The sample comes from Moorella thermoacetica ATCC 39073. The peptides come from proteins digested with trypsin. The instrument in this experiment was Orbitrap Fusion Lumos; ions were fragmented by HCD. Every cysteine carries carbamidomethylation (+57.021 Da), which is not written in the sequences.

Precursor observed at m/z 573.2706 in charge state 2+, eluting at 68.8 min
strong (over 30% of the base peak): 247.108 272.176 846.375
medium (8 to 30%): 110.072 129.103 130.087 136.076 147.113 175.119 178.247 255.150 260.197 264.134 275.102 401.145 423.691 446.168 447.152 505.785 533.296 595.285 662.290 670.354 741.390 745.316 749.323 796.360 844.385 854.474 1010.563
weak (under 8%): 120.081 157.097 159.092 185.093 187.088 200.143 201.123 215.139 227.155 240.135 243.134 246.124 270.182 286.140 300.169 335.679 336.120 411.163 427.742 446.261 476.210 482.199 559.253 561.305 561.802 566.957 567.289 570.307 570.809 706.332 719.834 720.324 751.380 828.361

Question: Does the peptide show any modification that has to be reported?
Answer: No, none.

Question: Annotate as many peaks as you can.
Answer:
ion	m/z
imm. W	159.092
y1	175.119
a2	272.176
b2	300.169
y7++	423.691
y4	476.210
y5	662.290
y6	749.323
y7-H2O	828.361
y7	846.375

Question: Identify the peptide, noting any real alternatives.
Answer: WIPSWGEDR
Confidence in the match: 99%
Alternative assignments: none in contention
Probable second peptide in the scan: QYGDLEGVLAHSGEIK, 3+, precursor 572.63. Ions: y1 147.113, y2 260.197, y4 446.261, y5 533.296, y6 670.354, y7 741.390, y8 854.474, y10 1010.563